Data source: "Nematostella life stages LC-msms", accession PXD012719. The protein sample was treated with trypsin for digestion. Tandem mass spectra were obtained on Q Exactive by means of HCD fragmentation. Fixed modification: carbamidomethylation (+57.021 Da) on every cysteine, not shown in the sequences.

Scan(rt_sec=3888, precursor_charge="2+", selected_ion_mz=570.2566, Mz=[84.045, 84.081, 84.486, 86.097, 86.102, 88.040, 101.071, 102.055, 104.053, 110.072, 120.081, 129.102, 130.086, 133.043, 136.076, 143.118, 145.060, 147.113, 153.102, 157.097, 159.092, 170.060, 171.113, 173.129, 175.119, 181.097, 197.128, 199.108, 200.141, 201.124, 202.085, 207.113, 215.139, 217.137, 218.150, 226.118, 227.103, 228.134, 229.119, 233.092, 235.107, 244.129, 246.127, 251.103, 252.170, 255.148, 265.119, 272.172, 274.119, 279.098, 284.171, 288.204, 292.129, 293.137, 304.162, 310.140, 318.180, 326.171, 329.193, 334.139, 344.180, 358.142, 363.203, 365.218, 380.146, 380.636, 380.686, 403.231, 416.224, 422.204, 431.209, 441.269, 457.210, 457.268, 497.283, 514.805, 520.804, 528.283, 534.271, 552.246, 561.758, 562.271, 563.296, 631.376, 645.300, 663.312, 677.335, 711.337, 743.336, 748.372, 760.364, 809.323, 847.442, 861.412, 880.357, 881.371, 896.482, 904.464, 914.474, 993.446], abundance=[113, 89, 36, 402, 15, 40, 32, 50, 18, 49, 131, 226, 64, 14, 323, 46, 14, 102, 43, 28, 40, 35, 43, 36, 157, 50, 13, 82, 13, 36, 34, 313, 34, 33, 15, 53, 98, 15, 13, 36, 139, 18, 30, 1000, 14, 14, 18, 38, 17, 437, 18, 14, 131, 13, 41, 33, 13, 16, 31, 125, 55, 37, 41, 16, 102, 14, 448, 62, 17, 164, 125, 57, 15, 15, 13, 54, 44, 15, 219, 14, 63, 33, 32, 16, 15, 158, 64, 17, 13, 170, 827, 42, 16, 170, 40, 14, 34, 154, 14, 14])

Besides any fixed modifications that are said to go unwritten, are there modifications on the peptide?
No, none to report.

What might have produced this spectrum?
* DYTPEMVER 99%

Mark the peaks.
y1 = 175.119 | y2 = 304.162 | y3 = 403.231 | y4 = 534.271 | y5 = 663.312 | y6 = 760.364 | y6^2 = 380.686 | y7 = 861.412 | y7^2 = 431.209 | b2 = 279.098 | b3 = 380.146 | y5-H2O = 645.300 | y6-NH3 = 743.336 | y7-H2O^2 = 422.204 | a1 = 88.040 | a2 = 251.103 | int(TP-CO) = 171.113 | int(TP-H2O) = 181.097 | int(TP) = 199.108 | int(VE-CO) = 201.124 | int(PE) = 227.103 | int(VE) = 229.119 | int(YT) = 265.119 | int(PEM) = 358.142 | int(PEMV) = 457.210 | immonium E-H2O = 84.045 | immonium E = 102.055 | immonium M = 104.053 | immonium Y = 136.076